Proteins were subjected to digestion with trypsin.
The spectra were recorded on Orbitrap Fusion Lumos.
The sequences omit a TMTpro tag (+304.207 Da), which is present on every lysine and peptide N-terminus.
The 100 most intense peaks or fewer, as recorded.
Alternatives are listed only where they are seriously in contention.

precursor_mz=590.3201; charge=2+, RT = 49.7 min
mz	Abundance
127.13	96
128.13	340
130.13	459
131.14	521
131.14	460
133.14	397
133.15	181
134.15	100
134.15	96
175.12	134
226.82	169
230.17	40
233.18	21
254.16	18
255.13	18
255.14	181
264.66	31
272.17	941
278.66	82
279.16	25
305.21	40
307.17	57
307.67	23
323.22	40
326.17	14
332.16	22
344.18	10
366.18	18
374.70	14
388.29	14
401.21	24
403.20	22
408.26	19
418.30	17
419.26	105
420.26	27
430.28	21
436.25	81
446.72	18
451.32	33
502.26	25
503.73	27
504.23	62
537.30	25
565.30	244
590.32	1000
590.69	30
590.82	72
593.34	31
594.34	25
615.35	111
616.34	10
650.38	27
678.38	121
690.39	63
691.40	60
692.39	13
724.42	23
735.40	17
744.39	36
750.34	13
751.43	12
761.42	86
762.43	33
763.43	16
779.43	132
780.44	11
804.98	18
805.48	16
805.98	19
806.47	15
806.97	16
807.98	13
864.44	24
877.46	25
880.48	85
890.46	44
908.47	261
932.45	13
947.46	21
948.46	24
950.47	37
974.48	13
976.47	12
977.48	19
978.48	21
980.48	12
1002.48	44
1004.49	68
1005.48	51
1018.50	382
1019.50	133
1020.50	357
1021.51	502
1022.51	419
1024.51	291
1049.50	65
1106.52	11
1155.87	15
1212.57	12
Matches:
1) MEITEPR (0.99)
Molecular formula: C44[13C]7H87N11[15N]2O16S
Error: -2.8 ppm
Cleavages seen: 6 of 6
Stretches of unproven order: none
Interpreted peaks:
reporter: 127.13
reporter: 128.13
reporter: 130.13
reporter: 131.14
reporter: 131.14
reporter: 133.14
reporter: 133.15
reporter: 134.15
reporter: 134.15
y1: 175.12
y2-H2O: 254.16
y2-NH3: 255.14
y2: 272.17
whole tag: 305.21
internal-EIT-H2O: 326.17
internal-EIT: 344.18
y3: 401.21
a1: 408.26
b1: 436.25
y4: 502.26
a2: 537.30
b2: 565.30
prec++: 590.32
prec++ isotope: 590.82
y5: 615.35
y5 isotope: 616.34
a3: 650.38
b3: 678.38
y6: 744.39
a4: 751.43
b4-H2O: 761.42
b4-H2O isotope: 762.43
b4-H2O 2nd isotope: 763.43
b4: 779.43
a5: 880.48
b5-H2O: 890.46
b5: 908.47